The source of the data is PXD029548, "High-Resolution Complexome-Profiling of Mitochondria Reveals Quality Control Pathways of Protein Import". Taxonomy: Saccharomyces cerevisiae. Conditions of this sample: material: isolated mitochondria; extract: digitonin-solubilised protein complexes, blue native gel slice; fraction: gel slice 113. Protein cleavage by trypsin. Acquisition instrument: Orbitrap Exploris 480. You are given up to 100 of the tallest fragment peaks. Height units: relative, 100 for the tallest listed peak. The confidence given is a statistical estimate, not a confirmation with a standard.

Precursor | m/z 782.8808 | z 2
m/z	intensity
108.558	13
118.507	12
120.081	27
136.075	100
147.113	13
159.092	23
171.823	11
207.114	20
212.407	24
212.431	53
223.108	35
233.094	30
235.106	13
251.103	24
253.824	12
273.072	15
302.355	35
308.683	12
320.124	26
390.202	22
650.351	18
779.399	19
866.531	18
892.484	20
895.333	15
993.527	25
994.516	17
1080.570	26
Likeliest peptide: YSSFSTIEFLQDK
P(correct): 0.99
Modified residues: none; Share of listed intensity explained: 57%; Bonds covered: 8 of 12; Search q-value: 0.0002; From protein: Increased sodium tolerance protein 2 (IST2, P38250); Taxon: Saccharomyces cerevisiae; Order taken from the database: Y1-S2, S3-F4, F9-L10, Q11-D12
Interpreted peaks: 136.075: immonium Y | 223.108: a(2) | 233.094: b(2)-H2O | 120.081: immonium F | 320.124: b(3)-H2O | 1080.570: y(9) | 993.527: y(8) | 251.103: b(2) | 390.202: y(3) | 892.484: y(7) | 779.399: y(6) | 650.351: y(5) | 147.113: y(1)